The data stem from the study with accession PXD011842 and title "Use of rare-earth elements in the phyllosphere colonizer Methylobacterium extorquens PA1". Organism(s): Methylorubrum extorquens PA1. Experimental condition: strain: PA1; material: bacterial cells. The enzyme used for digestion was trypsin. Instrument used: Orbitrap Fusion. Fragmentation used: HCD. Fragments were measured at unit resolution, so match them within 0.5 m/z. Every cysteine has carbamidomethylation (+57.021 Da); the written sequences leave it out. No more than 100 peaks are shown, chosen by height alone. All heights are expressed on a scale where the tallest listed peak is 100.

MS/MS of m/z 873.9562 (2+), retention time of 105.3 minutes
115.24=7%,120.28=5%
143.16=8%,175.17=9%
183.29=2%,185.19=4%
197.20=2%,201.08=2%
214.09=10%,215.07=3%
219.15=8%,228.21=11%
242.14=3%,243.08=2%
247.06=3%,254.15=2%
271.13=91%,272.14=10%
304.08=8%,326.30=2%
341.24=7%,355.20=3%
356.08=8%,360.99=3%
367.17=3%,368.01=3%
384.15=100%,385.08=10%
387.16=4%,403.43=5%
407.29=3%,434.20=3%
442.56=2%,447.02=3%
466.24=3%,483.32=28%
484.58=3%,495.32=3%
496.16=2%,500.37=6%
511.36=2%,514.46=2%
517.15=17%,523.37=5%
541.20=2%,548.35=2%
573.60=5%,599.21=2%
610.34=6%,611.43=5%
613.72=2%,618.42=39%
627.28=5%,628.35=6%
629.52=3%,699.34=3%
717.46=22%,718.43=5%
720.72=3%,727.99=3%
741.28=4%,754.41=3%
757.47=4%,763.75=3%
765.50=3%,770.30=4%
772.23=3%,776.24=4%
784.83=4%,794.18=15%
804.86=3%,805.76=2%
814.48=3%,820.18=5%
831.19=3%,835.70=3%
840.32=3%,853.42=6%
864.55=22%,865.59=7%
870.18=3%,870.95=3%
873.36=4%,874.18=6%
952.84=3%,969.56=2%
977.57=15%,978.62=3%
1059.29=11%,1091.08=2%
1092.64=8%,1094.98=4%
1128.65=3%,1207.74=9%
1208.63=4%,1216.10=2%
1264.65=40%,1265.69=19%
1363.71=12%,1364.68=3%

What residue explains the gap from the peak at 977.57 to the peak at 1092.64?
The residue matching the gap of 115.07 is aspartate (D), residue mass 115.03.

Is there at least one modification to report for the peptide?
Yep: carbamylation on the N-terminus.

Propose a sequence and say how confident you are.
[Carbamyl]-VQLVGDDLFVTNVER
ID confidence: fairly high, 85%

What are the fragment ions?
y1 = 175.17; y2 = 304.08; y4 = 517.15; y5 = 618.42; y6 = 717.46; y7 = 864.55; y8 = 977.57; y9 = 1092.64; y10 = 1207.74; y11 = 1264.65; y12 = 1363.71; b1 = 143.16; b2 = 271.13; b3 = 384.15; b4 = 483.32; y4-17 = 500.37; y14-18^2 = 794.18; b2-17 = 254.15; b3-17 = 367.17; b4-17 = 466.24; b5-17 = 523.37; b3 isotope = 385.08; y6 isotope = 718.43; y7 isotope = 865.59; y8 isotope = 978.62; y10 isotope = 1208.63; y11 isotope = 1265.69; y12 isotope = 1364.68

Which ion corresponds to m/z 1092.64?
The ion at m/z 1092.64 is y9, corresponding to the last 9 residues (DLFVTNVER), charge 1+.

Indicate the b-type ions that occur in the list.
b1, b2, b3 and b4.

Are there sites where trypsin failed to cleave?
Missed sites: 0.